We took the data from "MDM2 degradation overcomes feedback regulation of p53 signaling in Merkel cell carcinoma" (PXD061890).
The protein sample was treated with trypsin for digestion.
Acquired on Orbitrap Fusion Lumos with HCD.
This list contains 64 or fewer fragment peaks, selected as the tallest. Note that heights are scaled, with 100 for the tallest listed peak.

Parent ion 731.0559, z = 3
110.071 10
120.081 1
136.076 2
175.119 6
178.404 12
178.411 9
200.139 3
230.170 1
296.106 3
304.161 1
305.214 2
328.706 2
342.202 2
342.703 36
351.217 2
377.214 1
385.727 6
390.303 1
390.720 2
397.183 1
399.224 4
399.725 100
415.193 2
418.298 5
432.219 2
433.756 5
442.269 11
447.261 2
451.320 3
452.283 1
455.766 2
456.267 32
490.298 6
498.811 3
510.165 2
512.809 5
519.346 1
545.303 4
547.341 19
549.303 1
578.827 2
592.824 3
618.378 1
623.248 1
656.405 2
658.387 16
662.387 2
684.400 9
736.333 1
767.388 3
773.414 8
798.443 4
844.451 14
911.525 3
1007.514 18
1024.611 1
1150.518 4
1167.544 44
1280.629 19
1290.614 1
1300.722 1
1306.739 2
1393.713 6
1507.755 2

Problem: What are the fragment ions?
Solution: 175.12 (y1 +R), 304.16 (y2 +E), 432.22 (y3 +Q), 545.30 (y4 +I), 658.39 (y5 +L), 773.41 (y6 +D), 844.45 (y7 +A), 1007.51 (y8 +Y), 1167.54 (y9 +C[Carbamidomethyl]), 1280.63 (y10 +I), 1393.71 (y11 +L), 1507.76 (y12 +N), 418.30 (b1 +[TMTpro]-I), 547.34 (b2 +E), 684.40 (b3 +H), 342.70 (b3^2), 798.44 (b4 +N), 399.73 (b4^2), 911.53 (b5 +L), 456.27 (b5^2), 1024.61 (b6 +I), 512.81 (b6^2), 592.82 (b7^2 +C[Carbamidomethyl]), 767.39 (b10^2 +YAD), 415.19 (y3-NH3), 1150.52 (y9-NH3), 390.72 (b4-H2O^2), 447.26 (b5-H2O^2), 390.30 (a1), 519.35 (a2), 656.41 (a3), 342.20 (internal-DLI), 510.17 (internal-C[Carbamidomethyl]YAD), 110.07 (imm(H)), 136.08 (imm(Y)), 305.21 (intact tag)

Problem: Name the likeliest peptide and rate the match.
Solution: [TMTpro]-IEHNLIC[Carbamidomethyl]YADLIQER
Match confidence: 99%